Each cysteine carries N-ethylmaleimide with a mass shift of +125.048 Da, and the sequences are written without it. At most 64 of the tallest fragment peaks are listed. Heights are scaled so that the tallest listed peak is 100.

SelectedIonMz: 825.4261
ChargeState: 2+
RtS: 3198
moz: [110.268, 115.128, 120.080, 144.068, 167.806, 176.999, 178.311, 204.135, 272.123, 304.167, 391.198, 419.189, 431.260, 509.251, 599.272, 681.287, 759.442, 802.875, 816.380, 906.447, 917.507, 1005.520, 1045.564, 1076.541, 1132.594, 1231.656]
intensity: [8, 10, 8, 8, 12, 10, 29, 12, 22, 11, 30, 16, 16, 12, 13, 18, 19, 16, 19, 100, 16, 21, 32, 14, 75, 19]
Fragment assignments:
mz,ion
204.135,y2
431.260,y5
759.442,y9
917.507,y11
1045.564,y13
1132.594,y14
1231.656,y15
272.123,b3
419.189,b4
391.198,a4
304.167,int. GFV
120.080,imm F
Proposed sequence: VDGFVSGAGTGGTIAGVGK
Estimated confidence: good, 90%
Alternative assignments: none
Modifications: none
Formula: C71H116N20O25
Error: -2.7 ppm
Share of listed intensity explained: 49%
Cleavages seen: 8 of 18
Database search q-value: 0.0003
Neutral mass: 1648.838 Da
Residues whose order the peaks leave open: V1-G3, G7-A8, G9-T10, G11-I14, A15-V17, G18-K19

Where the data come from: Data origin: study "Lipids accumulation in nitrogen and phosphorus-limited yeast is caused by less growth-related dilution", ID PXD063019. Species listed for the study: Yarrowia lipolytica and Rhodotorula toruloides. Digestion was done with trypsin. MS2 fragmentation method: HCD.